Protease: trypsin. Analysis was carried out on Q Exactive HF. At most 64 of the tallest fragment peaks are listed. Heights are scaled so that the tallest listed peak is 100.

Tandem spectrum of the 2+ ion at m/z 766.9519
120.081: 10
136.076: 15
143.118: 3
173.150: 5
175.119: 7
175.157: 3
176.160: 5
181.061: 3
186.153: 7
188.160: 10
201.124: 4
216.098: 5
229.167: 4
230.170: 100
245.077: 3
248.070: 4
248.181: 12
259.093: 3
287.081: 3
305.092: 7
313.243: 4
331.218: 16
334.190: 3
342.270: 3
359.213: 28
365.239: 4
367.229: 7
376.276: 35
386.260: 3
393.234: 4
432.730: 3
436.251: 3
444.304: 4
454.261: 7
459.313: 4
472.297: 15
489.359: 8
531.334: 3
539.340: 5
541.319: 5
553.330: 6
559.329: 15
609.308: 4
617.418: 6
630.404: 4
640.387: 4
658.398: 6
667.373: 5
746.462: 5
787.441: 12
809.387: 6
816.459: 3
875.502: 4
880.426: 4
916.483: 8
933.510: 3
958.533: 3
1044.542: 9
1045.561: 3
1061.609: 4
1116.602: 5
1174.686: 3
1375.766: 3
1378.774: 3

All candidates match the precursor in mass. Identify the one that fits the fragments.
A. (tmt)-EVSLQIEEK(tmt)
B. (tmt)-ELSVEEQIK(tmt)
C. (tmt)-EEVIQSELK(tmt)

B, which is (tmt)-ELSVEEQIK(tmt). Series b and y, matched ions: 5 for A, 14 for B and 5 for C.

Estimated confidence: very strong
What each peak is:
230.170 → tag ion
376.276 → y1
359.213 → b1
331.218 → a1
559.329 → b3
472.297 → b2
787.441 → b5
1044.542 → b7
916.483 → b6
489.359 → y2
658.398 → b4
617.418 → y3
746.462 → y4
541.319 → b3-H2O
1061.609 → y7
444.304 → a2
630.404 → a4
875.502 → y5
640.387 → b4-H2O
531.334 → a3
1174.686 → y8